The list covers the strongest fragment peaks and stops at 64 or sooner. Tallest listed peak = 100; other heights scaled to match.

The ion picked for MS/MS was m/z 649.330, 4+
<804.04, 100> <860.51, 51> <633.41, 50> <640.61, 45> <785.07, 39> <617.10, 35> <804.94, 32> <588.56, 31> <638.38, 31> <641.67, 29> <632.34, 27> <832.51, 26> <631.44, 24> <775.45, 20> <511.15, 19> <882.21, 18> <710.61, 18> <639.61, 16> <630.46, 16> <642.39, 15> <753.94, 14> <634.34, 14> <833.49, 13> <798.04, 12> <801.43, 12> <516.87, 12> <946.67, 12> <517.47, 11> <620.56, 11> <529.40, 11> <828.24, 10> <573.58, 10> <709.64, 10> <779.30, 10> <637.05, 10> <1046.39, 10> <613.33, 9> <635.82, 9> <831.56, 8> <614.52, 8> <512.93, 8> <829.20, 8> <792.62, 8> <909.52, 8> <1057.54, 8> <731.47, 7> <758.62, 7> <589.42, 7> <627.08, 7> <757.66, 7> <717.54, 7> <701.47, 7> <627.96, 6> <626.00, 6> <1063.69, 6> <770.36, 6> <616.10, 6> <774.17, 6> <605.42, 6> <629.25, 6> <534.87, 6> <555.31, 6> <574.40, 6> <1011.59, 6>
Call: (cam)-KGPESFEVDEHPKPQTTLEGLAK
Posterior probability: 50%
Neutral mass: 2593.291 Da
What each peak is: 517.47 = y5, 630.46 = y6, 731.47 = y7, 1057.54 = y10, 529.40 = y10++, 710.61 = y13++, 946.67 = y17++, 1063.69 = y19++, 709.64 = y19+++, 785.07 = y21+++, 804.04 = y22+++, 1046.39 = b9, 882.21 = y16++ or b15++

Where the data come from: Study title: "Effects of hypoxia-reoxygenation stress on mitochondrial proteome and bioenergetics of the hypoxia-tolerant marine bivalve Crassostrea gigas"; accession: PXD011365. Material from Magallana gigas was analysed. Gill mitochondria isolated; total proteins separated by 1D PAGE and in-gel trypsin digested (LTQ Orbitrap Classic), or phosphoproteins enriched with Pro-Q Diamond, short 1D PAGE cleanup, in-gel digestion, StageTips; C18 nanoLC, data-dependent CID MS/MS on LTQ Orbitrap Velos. Experimental condition: material: gill mitochondria; extract: phosphoprotein-enriched mitochondrial proteins. The protease here was trypsin. Fragmentation: CID. Fragment tolerance: 0.5 m/z.